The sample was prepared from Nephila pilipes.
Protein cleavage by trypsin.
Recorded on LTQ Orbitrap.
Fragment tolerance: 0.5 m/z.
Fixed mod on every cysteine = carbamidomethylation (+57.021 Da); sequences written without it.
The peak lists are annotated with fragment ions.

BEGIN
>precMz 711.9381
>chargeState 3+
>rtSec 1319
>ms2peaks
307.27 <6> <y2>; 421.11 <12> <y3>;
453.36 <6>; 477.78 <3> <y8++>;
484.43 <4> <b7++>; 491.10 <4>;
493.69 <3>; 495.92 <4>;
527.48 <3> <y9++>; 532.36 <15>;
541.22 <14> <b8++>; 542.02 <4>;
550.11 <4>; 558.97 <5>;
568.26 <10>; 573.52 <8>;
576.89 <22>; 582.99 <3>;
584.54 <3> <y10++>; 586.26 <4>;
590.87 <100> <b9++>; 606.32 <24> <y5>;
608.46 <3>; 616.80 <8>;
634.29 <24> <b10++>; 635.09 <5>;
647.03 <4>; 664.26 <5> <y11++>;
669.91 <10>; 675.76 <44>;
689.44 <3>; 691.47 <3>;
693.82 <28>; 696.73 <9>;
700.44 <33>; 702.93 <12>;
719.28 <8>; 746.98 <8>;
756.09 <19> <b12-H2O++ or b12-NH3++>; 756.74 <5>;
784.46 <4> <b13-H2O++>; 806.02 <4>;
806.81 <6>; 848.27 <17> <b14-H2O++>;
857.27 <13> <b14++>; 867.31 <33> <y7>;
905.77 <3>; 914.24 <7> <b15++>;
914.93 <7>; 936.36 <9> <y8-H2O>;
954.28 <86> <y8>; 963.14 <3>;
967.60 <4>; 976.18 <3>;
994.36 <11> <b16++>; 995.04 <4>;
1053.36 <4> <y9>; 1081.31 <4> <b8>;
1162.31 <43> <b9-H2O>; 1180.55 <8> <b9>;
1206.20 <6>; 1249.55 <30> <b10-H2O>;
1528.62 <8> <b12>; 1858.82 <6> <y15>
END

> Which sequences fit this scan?
CDCRNTCNVSCTGQNCK (0.99)

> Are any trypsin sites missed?
No cut occurred after R4, so the count is 1.

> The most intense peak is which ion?
The signal at m/z 590.87 is annotated b9++: the first 9 residues (CDCRNTCNV), charge 2+.

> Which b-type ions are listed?
b7, b8, b9, b10, b12, b14, b15 and b16.

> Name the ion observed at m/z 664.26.
The peak at m/z 664.26 comes from y11++, that is, the last 11 residues (CNVSCTGQNCK), charge 2+.